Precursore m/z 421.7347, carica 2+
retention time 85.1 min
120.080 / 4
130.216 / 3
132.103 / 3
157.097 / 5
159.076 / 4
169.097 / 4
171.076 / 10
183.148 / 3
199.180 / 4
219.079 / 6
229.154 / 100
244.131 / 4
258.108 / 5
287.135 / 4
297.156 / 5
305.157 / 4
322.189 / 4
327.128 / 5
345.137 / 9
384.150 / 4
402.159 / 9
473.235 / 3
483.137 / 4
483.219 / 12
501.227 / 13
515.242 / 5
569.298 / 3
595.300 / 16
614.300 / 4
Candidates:
* VGSAADIPI 98%
PTMs: none
Precursor mass error: +0.4 ppm
Explained intensity: 65%
Backbone bonds with an ion: 5 of 8
Protein match: Filamin-A (FLNA, P21333)
Taxon: Homo sapiens
Explained peaks: y1 (132.103); y2 (229.154); b2 (157.097); b3 (244.131); b6 (501.227); b4-H2O (297.156); b6-H2O (483.219); a6 (473.235); internal SA (159.076); internal AAD (258.108); internal GSAA (287.135); internal SAAD (345.137)

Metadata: The sample under study is from Homo sapiens. The sample: material: L-PRF conditioned medium; extract: conditioned medium, 3 kDa ultrafiltration. Proteolytic enzyme: trypsin. Acquired on LTQ Orbitrap Elite with HCD.